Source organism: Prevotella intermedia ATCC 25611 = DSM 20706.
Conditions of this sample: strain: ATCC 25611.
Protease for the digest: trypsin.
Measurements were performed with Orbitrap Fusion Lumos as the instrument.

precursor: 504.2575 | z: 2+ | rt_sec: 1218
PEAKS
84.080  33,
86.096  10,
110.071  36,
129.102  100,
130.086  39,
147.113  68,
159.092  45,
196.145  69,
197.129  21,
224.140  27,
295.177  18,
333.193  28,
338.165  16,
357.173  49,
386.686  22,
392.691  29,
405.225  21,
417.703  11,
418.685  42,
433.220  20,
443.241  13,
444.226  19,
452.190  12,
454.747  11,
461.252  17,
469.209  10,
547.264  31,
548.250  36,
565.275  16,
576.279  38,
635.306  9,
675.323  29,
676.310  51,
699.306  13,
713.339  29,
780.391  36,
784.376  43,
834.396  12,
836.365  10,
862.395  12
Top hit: [-17.0265]-QIAHNQWK
Conf.: 0.99
Alternatives: n/a
Modified residues: cyclisation to pyroglutamate on the N-terminus
Molecular formula: C46H66N14O12
Error: +2.0 ppm
Cleavages seen: 4 of 7
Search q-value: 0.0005
Measured neutral mass: 1006.500 Da
Peak identities: imm. K-NH3 = 84.08, imm. L/I = 86.10, imm. H = 110.07, y1-H2O = 129.10, y1-NH3 = 130.09, y1 = 147.11, imm. W = 159.09, a2 = 197.13, y2 = 333.19, b6++ = 338.17, a4 = 405.23, b4 = 433.22, y3-H2O = 443.24, y3-NH3 = 444.23, y3 = 461.25, b5 = 547.26, b6 = 675.32